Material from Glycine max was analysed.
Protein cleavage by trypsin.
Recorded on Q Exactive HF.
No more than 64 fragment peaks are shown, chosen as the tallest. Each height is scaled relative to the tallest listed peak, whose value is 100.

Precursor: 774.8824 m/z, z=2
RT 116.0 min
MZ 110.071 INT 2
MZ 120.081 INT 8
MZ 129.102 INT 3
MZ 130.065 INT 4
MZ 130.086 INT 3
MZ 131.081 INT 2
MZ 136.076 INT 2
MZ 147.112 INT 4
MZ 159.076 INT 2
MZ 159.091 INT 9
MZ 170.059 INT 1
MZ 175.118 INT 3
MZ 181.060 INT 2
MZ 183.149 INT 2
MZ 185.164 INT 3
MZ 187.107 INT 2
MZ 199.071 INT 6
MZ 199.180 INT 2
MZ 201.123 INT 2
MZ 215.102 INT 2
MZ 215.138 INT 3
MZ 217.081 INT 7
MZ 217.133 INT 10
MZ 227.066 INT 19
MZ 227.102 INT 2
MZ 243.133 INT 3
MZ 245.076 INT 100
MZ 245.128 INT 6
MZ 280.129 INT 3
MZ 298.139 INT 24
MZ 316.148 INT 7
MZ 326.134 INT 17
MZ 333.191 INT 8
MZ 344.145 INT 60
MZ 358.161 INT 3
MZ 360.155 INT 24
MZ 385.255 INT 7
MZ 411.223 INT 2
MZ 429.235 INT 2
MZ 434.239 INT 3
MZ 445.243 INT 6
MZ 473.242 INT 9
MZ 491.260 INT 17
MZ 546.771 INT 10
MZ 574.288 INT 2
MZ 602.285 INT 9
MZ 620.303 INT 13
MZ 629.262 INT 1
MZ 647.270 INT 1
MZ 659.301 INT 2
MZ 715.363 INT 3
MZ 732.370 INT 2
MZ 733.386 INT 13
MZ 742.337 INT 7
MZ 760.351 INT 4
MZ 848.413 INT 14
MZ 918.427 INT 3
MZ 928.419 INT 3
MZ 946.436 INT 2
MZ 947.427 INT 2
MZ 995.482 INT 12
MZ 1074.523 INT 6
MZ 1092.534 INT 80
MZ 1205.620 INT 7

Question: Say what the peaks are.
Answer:
* 120.081 = imm(F)
* 129.102 = y1-H2O
* 130.086 = y1-NH3
* 131.081 = internal GT-CO
* 147.112 = y1
* 159.076 = internal GT
* 159.091 = imm(W)
* 187.107 = internal DV-CO
* 215.102 = internal DV
* 215.138 = internal IE-CO
* 217.081 = a2
* 217.133 = internal PF-CO
* 227.066 = b2-H2O
* 243.133 = internal IE
* 245.076 = b2
* 245.128 = internal PF
* 316.148 = a3
* 326.134 = b3-H2O
* 333.191 = y2
* 344.145 = b3
* 358.161 = internal DIE
* 360.155 = internal PFD
* 434.239 = y3
* 473.242 = internal LPFD
* 491.260 = y4
* 546.771 = y9²⁺
* 602.285 = internal PFDIE
* 620.303 = y5
* 659.301 = internal PFDIEG
* 733.386 = y6
* 848.413 = y7
* 995.482 = y8
* 1074.523 = y9-H2O
* 1092.534 = y9
* 1205.620 = y10

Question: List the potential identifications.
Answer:
1. EDVLPFDIEGTWK (near certain, 99%)

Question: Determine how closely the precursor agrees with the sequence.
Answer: The m/z calculates to 774.8827, so the error is -0.3 ppm.

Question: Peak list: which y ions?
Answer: y1, y2, y3, y4, y5, y6, y7, y8, y9 and y10.

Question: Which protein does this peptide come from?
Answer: NADP-dependent oxidoreductase domain-containing protein (CHR2, I1MQN7), residues 137 to 149 (not unique: other genes encoding it, 1).

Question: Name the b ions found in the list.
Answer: b2 and b3.